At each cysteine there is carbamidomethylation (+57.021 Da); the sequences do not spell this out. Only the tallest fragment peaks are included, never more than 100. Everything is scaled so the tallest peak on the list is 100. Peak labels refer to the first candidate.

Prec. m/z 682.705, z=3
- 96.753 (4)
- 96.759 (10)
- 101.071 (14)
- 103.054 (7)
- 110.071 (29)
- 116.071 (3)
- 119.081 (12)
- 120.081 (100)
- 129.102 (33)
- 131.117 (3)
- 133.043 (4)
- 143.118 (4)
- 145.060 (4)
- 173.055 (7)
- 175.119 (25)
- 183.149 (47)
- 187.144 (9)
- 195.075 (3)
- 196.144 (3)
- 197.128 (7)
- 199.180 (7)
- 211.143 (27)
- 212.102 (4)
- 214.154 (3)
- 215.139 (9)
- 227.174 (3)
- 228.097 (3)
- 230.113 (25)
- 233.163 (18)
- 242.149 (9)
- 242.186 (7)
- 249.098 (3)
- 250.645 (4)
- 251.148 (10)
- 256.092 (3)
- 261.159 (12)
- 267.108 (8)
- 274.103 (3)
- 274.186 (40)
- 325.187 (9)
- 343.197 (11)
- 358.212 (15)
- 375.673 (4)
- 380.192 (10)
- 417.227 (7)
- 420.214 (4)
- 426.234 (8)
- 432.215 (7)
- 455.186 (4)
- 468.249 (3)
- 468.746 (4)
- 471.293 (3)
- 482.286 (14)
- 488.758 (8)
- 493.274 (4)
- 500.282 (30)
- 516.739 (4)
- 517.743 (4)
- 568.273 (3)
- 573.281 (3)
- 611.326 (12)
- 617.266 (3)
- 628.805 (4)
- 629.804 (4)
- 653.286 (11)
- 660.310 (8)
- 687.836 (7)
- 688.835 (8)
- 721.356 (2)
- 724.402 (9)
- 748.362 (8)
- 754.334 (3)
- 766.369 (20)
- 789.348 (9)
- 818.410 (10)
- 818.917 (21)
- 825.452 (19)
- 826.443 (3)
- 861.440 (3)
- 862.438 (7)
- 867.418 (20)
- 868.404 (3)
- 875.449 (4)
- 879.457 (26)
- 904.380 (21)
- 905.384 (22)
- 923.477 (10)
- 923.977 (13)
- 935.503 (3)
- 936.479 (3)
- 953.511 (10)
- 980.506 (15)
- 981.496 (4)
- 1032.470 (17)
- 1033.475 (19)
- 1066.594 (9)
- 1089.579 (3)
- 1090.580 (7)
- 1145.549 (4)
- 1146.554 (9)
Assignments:
mz,ion
175.12,y1
482.29,y4
611.33,y5
724.40,y6
825.45,y7
953.51,y8
1066.59,y9
455.19,b4
228.10,b4++
568.27,b5
754.33,b7
867.42,b8
980.51,b9
936.48,b17++
935.50,y8-H2O
468.25,y8-H2O++
468.75,y8-NH3++
101.07,Imm-Q
110.07,Imm-H
Peptide matches:
1. STHEIEGIILQTLEGHLR	very high, 99%
Elemental formula: C89H148N26O29 | Calculated monoisotopic mass: 2045.0906 Da | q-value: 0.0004 | Measured neutral mass: 2045.093 Da
Probable co-eluting peptide: DGTIEHLLPLFLTQLKDECPEVR [z=4] - b2 173.06, b3 274.10, y2 274.19, y4 500.28, b6 653.29, y5 660.31, b7 766.37, y6 789.35, b8 879.46, y7 904.38, y8 1032.47

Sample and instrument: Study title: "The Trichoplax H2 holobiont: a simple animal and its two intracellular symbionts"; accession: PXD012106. The origin of the sample is Trichoplax sp. H2. Sample details: material: whole animals. Proteolytic enzyme: trypsin. Run on Q Exactive, fragmented with HCD.